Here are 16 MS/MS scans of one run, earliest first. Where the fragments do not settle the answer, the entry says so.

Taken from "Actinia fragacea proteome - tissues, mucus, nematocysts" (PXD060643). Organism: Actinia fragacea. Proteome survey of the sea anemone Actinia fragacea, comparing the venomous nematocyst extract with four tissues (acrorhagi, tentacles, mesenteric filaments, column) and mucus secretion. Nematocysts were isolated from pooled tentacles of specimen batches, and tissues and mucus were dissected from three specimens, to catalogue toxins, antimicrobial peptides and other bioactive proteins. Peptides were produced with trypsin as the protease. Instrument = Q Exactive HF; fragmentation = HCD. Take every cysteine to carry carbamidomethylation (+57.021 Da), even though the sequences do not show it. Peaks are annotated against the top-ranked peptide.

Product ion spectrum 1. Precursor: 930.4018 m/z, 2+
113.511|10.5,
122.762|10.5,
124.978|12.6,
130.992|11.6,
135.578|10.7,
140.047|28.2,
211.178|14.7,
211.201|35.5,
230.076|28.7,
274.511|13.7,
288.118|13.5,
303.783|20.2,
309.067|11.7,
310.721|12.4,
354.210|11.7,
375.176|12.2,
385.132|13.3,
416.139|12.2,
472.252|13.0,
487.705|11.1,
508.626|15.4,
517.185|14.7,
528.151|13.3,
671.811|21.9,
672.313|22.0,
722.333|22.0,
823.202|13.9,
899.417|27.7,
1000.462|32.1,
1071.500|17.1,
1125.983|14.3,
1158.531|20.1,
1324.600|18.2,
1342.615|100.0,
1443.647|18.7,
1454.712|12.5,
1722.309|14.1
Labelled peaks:
ion	m/z
y4	472.252
y9	899.417
y10 +T	1000.462
y11 +A	1071.500
y12 +S	1158.531
y14 +PS	1342.615
y14++	671.811
y15++ +T	722.333
b2 +ND	230.076
b4 +GE	416.139
b5 +T	517.185
y14-H2O	1324.600
internal-GET	288.118
y14++ 13C	672.313
First choice: NDGETPSSATGPTGDHTSK picked at isotope +1 [fairly confident, 90%]
Modified residues: none

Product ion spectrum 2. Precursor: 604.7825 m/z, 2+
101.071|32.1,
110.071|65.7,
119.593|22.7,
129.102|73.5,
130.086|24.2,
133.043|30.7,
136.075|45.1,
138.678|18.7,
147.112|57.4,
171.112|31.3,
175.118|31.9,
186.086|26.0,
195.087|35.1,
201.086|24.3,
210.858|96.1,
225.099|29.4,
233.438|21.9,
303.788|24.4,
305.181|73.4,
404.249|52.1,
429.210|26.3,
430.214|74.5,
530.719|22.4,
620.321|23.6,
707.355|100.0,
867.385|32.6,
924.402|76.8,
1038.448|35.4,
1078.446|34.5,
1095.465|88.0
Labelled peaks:
ion	m/z
y1 +K	147.112
y3 +GT	305.181
y4 +V	404.249
y6 +SE	620.321
y7 +S	707.355
y8 +C	867.385
y9 +G	924.402
y10 +N	1038.448
y11 +G	1095.465
b2 +IG	171.112
y1-H2O	129.102
y1-NH3	130.086
y11-NH3	1078.446
immonium C(cam)	133.043
First choice: IGNGCSSEVGTK [confident, 99%]
Modified residues: only the fixed ones
Mass error: +0.1 ppm

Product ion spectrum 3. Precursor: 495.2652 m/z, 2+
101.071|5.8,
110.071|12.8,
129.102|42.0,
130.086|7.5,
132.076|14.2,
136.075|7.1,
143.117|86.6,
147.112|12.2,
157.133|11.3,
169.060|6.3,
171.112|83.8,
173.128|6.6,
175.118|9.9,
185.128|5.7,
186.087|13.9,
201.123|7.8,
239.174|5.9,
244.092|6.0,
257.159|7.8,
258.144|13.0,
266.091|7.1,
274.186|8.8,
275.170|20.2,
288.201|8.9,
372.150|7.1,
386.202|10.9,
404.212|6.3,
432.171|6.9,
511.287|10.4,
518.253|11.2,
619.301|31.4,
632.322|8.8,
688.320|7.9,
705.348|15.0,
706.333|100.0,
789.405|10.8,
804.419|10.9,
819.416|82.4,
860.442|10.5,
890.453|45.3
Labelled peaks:
ion	m/z
y1 +K	147.112
y2 +Q	275.170
y3 +E	404.212
y4 +N	518.253
y5 +T	619.301
y6 +S	706.333
y7 +L	819.416
y8 +A	890.453
b2 +VA	171.112
y1-H2O	129.102
y1-NH3	130.086
y2-H2O	257.159
y2-NH3	258.144
y3-H2O	386.202
y6-H2O	688.320
a2	143.117
internal-AL-CO	157.133
internal-LS-CO	173.128
internal-AL	185.128
internal-LS	201.123
internal-NE	244.092
internal-NEQ	372.150
internal-STNE	432.171
immonium Q	101.071
First choice: VALSTNEQK [confident, 99%]
Modified residues: none
Mass error: -3.1 ppm

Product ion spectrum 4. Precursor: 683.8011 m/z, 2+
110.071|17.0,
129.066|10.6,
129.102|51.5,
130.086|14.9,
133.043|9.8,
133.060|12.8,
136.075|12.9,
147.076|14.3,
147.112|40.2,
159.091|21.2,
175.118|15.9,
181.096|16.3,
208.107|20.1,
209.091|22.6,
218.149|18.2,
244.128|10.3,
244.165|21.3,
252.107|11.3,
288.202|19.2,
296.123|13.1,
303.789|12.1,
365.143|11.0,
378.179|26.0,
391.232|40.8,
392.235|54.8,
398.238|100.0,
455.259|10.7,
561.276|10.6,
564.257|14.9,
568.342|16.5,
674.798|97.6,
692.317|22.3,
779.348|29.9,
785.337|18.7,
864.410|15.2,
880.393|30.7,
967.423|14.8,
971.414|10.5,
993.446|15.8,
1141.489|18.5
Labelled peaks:
ion	m/z
y1 +K	147.112
y2 +A	218.149
y3 +C	378.179
y4 +W	564.257
y6 +GA	692.317
y7 +S	779.348
y8 +T	880.393
y9 +S	967.423
y11 +SS	1141.489
y1-H2O	129.102
y1-NH3	130.086
b2-H2O	208.107
b2-NH3	209.091
b3-NH3	296.123
b9-H2O	785.337
b10-H2O	971.414
prec-H2O++	674.798
internal-GA	129.066
immonium C(cam)	133.043
immonium W	159.091
First choice: QPSSSTSGAWCAK [confident, 99%]
Modified residues: only the fixed ones
Mass error: -7.8 ppm

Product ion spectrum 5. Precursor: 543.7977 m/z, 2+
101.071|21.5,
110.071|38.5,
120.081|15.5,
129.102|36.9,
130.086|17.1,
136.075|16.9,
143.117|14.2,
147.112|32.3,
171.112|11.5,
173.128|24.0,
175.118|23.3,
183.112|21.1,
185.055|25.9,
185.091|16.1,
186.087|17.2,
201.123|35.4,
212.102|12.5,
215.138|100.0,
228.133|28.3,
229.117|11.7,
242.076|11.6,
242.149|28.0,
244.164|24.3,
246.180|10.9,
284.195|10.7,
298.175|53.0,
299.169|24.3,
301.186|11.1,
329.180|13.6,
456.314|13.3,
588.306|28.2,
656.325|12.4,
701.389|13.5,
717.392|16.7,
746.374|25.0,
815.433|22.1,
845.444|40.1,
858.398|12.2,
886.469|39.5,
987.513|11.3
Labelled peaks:
ion	m/z
y1 +R	175.118
y5	588.306
y6 +L	701.389
y7 +N	815.433
y8 +A	886.469
y9 +T	987.513
b2 +VT	201.123
b2-H2O	183.112
a2	173.128
a3	244.164
internal-ANL	299.169
immonium Q	101.071
First choice: VTANLEQVGR [confident, 99%]
Modified residues: none
Mass error: -1.9 ppm

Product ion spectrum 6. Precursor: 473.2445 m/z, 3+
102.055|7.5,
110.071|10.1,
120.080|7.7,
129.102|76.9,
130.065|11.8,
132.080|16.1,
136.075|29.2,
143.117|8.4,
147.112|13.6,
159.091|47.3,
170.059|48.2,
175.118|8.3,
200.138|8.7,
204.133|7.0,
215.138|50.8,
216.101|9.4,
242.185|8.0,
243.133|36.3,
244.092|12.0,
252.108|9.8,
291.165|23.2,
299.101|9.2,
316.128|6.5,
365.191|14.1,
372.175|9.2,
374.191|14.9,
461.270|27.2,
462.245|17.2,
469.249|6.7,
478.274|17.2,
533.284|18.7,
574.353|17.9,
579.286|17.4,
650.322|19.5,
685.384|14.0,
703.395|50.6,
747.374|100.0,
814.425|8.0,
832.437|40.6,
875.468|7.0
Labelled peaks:
ion	m/z
y1 +R	175.118
y4 +GMV	462.245
y5 +A	533.284
b2 +HN	252.108
b3 +L	365.191
b4 +I	478.274
immonium H	110.071
immonium Y	136.075
First choice: HNLIYGGQAGMVR picked at isotope +2 [fairly confident, 85%]
Modified residues: none

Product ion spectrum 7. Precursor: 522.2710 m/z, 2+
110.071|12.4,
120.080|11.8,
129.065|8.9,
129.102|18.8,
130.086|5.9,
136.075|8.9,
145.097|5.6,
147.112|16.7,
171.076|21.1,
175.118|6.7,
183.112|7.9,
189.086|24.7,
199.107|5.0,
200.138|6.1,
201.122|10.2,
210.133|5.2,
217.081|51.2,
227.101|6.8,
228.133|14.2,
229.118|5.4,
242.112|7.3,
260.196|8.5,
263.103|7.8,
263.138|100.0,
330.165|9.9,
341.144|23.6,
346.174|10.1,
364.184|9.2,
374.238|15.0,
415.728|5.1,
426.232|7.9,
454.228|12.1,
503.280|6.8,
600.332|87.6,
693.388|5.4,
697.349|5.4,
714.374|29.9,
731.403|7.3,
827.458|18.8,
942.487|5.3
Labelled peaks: -
First choice: no reliable match

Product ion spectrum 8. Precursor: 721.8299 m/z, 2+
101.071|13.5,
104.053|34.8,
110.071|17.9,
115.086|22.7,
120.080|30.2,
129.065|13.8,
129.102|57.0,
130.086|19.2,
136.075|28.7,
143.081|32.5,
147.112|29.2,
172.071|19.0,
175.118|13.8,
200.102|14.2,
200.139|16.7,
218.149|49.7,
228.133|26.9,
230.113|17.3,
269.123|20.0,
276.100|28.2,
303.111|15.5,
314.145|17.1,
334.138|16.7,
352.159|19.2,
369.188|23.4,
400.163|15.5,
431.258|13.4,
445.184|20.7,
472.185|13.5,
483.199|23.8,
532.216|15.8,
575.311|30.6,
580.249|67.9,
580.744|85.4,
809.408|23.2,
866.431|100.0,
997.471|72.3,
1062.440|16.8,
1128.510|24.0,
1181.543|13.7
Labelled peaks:
ion	m/z
y1 +K	147.112
y2 +A	218.149
y4 +NV	431.258
y6 +GS	575.311
y8 +SF	809.408
y9 +G	866.431
y10 +M	997.471
y11 +M	1128.510
b2 +AA	143.081
b3 +G	200.102
b4 +N	314.145
b5 +M	445.184
y1-H2O	129.102
y1-NH3	130.086
y2-H2O	200.139
a2	115.086
internal-AG-CO	101.071
internal-AG	129.065
internal-GN	172.071
internal-MGS	276.100
internal-GNM	303.111
immonium M	104.053
immonium F	120.080
First choice: AAGNMMGSFGSNVAK picked at isotope +1 [confident, 99%]
Modified residues: none

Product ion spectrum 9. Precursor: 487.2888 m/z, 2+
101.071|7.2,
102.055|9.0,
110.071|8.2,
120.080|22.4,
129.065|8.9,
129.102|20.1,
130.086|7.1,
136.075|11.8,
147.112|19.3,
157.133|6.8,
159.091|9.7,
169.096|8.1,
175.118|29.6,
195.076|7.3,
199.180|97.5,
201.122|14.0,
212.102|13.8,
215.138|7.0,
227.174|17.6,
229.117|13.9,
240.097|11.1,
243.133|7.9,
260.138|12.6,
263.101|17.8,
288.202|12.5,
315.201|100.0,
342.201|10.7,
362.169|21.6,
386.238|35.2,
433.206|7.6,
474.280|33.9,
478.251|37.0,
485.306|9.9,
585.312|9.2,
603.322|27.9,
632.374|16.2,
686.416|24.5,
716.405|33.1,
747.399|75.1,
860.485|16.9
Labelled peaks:
ion	m/z
y1 +K	147.112
y3 +PA	315.201
y4 +A	386.238
y5 +V	485.306
y6 +F	632.374
y7 +D	747.399
y8 +I	860.485
b2 +II	227.174
b3 +D	342.201
y1-H2O	129.102
y1-NH3	130.086
y2-NH3	201.122
a2	199.180
internal-AP	169.096
internal-ID	229.117
internal-DF	263.101
internal-DFV	362.169
internal-DFVA	433.206
immonium F	120.080
First choice: IIDFVAPAK [confident, 99%]
Modified residues: none
Mass error: -1.4 ppm

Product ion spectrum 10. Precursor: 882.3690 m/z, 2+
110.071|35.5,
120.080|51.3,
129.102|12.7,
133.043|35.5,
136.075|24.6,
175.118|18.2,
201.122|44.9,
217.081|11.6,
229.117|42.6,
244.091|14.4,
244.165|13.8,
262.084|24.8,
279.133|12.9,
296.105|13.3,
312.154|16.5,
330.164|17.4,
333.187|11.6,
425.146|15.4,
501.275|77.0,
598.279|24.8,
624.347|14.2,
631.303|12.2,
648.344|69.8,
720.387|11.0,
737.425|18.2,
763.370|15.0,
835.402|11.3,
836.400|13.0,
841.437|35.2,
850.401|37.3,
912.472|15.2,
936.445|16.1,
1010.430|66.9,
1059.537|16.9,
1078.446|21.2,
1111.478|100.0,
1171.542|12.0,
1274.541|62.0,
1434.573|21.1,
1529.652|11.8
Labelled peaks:
ion	m/z
y1 +R	175.118
y3 +GT	333.187
y5 +PA	501.275
y6 +F	648.344
y7 +D	763.370
y8 +S	850.401
y9 +C	1010.430
y10 +T	1111.478
y11 +Y	1274.541
y12 +C	1434.573
b2 +N[+0.9840]L	229.117
b3 +T	330.164
b3-H2O	312.154
a2	201.122
internal-TC	262.084
internal-TCY	425.146
immonium F	120.080
immonium C(cam)	133.043
immonium Y	136.075
First choice: N[+0.9840]LTCYTCSDFPAGTR [confident, 98%]
Modified residues: deamidation on N1
Mass error: -3.2 ppm

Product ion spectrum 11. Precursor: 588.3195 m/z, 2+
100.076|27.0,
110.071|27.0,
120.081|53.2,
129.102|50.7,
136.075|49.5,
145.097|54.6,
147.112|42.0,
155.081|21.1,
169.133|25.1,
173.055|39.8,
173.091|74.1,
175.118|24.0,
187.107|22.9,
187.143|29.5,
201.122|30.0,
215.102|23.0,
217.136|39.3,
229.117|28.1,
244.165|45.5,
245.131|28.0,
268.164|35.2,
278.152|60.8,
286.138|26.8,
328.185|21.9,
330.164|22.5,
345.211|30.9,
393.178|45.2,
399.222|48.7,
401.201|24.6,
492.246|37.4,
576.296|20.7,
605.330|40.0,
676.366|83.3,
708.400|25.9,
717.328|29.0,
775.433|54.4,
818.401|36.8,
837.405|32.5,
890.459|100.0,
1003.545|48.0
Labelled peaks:
ion	m/z
y1 +K	147.112
y2 +M	278.152
y3 +D	393.178
y4 +V	492.246
y5 +L	605.330
y6 +A	676.366
y7 +V	775.433
y8 +D	890.459
y9 +L	1003.545
b2 +AT	173.091
b4 +LD	401.201
y1-H2O	129.102
b2-H2O	155.081
b3-H2O	268.164
a2	145.097
internal-DV-CO	187.107
internal-LD-CO	201.122
internal-DV	215.102
internal-LD	229.117
internal-DVA	286.138
internal-LDV	328.185
internal-TLD	330.164
internal-LDVA	399.222
First choice: ATLDVALVDMK [confident, 99%]
Modified residues: none
Mass error: -2.0 ppm

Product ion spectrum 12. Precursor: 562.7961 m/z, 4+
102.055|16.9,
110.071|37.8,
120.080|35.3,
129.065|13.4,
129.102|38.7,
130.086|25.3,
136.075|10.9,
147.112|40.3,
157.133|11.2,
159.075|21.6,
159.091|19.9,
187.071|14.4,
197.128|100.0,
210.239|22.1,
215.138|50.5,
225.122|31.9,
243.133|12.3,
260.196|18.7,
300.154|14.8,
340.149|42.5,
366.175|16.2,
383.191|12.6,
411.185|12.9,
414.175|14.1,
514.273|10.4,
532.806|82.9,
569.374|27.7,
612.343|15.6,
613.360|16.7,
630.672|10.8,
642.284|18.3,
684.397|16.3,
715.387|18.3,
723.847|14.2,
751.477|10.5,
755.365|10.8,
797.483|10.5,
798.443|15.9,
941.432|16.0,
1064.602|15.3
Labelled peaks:
ion	m/z
y1 +K	147.112
y2 +L	260.196
y6	751.477
y9 +PSE	1064.602
y9++	532.806
y12++ +HID	715.387
y16+++	630.672
b2 +EL	243.133
y1-H2O	129.102
y1-NH3	130.086
b2-H2O	225.122
b3-H2O	340.149
b4-H2O	411.185
a1	102.055
a2	215.138
internal-DA-CO	159.075
internal-DA	187.071
internal-LDA	300.154
internal-HID	366.175
internal-FEH	414.175
immonium H	110.071
immonium F	120.080
First choice: ELDALFEHIDPSEHQLILK picked at isotope +1 [fairly confident, 90%]
Modified residues: none

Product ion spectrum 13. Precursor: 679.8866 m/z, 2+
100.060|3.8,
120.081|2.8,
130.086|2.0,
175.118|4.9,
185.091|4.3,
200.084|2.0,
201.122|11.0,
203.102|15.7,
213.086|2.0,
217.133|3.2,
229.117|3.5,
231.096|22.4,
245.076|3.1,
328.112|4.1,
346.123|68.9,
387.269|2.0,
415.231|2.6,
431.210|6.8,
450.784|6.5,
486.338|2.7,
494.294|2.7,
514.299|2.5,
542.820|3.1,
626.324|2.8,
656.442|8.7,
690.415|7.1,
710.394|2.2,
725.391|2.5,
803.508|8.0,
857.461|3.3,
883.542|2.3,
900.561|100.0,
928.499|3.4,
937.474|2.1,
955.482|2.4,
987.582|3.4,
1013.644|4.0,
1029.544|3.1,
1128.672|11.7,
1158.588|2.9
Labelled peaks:
ion	m/z
y1 +R	175.118
y3 +VI	387.269
y4 +V	486.338
y6 +GL	656.442
y7 +F	803.508
y8 +P	900.561
y8++	450.784
y9 +I	1013.644
y10 +D	1128.672
b2 +TE	231.096
b3 +D	346.123
y8-NH3	883.542
b2-H2O	213.086
b3-H2O	328.112
a2	203.102
internal-DI-CO	201.122
internal-DI	229.117
internal-ED	245.076
internal-IPFG	415.231
internal-PFGLV	514.299
immonium F	120.081
First choice: TEDIPFGLVVIR [confident, 99%]
Modified residues: none
Mass error: -1.4 ppm

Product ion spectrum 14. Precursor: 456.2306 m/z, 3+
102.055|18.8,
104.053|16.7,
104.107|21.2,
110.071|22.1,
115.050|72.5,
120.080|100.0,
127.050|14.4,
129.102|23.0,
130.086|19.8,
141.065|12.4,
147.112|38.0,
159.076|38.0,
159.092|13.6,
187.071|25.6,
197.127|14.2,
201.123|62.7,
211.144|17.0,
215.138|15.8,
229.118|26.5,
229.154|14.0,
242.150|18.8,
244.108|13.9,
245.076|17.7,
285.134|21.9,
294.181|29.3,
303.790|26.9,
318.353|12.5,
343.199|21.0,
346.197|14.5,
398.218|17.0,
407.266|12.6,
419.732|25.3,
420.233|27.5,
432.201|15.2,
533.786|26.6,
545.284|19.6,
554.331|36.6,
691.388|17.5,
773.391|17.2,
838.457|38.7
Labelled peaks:
ion	m/z
y1 +K	147.112
y2 +F	294.181
y3 +L	407.266
y4 +F	554.331
y5 +H	691.388
y5++	346.197
y6 +F	838.457
y6++	419.732
y8++ +DI	533.786
b2 +GG	115.050
y1-H2O	129.102
y1-NH3	130.086
internal-GE-CO	159.076
internal-GE	187.071
internal-DI-CO	201.123
internal-DI	229.118
internal-ED	245.076
internal-FH	285.134
internal-IFH	398.218
internal-FHF	432.201
internal-IFHF	545.284
immonium E	102.055
immonium H	110.071
immonium F	120.080
First choice: GGGEDIFHFLFK [confident, 99%]
Modified residues: none
Mass error: -1.3 ppm

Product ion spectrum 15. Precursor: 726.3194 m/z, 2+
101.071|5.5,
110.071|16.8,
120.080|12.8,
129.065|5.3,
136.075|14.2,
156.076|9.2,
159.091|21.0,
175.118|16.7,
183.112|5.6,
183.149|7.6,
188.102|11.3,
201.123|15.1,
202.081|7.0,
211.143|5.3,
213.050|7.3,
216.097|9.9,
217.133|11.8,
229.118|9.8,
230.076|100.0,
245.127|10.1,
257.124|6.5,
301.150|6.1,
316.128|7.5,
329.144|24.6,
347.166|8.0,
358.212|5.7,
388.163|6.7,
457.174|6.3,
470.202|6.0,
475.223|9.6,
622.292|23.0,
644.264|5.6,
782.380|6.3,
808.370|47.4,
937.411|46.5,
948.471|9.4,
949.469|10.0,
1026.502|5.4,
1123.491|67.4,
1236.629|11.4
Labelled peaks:
ion	m/z
y1 +R	175.118
y3 +GD	347.166
y4 +Q	475.223
y5 +F	622.292
y6 +W	808.370
y7 +E	937.411
y8 +W	1123.491
b2 +DN	230.076
b3 +V	329.144
b5 +WE	644.264
b2-NH3	213.050
a2	202.081
a3	301.150
internal-WE	316.128
immonium Q	101.071
immonium F	120.080
immonium W	159.091
First choice: DNVWEWFQGDR [confident, 99%]
Modified residues: none
Mass error: -1.6 ppm

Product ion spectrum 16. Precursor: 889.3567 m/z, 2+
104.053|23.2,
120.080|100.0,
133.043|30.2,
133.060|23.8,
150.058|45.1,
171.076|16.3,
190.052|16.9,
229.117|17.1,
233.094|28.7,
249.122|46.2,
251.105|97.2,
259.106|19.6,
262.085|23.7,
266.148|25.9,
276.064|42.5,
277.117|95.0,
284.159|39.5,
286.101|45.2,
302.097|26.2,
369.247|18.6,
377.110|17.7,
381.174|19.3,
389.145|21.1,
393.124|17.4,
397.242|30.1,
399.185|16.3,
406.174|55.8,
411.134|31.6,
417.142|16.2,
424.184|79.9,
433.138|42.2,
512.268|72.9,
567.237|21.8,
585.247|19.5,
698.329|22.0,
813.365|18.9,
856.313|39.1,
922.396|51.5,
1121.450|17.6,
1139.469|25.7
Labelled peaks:
ion	m/z
y1 +M	150.058
y2 +T	251.105
y3 +C	411.134
y8	922.396
b2 +EF	277.117
b3 +F	424.184
b7	856.313
b10 +PSV	1139.469
y2-H2O	233.094
y3-H2O	393.124
b2-H2O	259.106
b3-H2O	406.174
b10-H2O	1121.450
a2	249.122
internal-ID	229.117
internal-CT	262.085
internal-PSV-H2O	266.148
internal-DC	276.064
internal-PSV	284.159
internal-DGE	302.097
internal-DCT	377.110
internal-IDC	389.145
internal-PSVI	397.242
internal-MDGE	433.138
internal-PSVID	512.268
immonium M	104.053
immonium F	120.080
immonium C(cam)	133.043
First choice: EFFMDGEPSVIDCTM [confident, 99%]
Modified residues: only the fixed ones
Mass error: -3.2 ppm